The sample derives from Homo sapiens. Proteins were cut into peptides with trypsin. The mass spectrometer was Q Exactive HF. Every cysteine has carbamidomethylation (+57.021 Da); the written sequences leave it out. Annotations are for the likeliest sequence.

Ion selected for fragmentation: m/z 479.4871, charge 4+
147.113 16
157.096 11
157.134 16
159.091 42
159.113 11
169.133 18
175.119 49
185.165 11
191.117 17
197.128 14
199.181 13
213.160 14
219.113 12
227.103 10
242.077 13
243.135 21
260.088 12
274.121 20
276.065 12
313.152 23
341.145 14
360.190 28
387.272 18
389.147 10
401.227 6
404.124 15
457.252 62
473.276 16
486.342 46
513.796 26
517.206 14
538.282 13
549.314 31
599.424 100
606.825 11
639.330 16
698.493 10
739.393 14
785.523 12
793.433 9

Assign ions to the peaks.
y1 +R 175.12
y8(2+) 457.25
y9(2+) +L 513.80
y10(2+) +A 549.31
y11(2+) +D 606.83
b2 +IC 274.12
b3 +D 389.15
b4 +Q 517.21
y3-NH3 401.23
y4-NH3 538.28
y5-NH3 639.33
CDQ internal 404.12
Imm-W 159.09

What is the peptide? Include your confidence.
1. ICDQWDALGSLTHSRR [99%]

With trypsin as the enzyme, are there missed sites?
1 missed: after R15.

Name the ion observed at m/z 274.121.
mz=274.121; ion=b2; description=the first 2 residues (IC), charge 1+

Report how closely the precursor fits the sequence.
The calculated m/z comes out at 479.4864, for an error of +1.4 ppm.

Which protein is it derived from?
Alpha-actinin-4 (ACTN4, O43707), residues 498 to 513.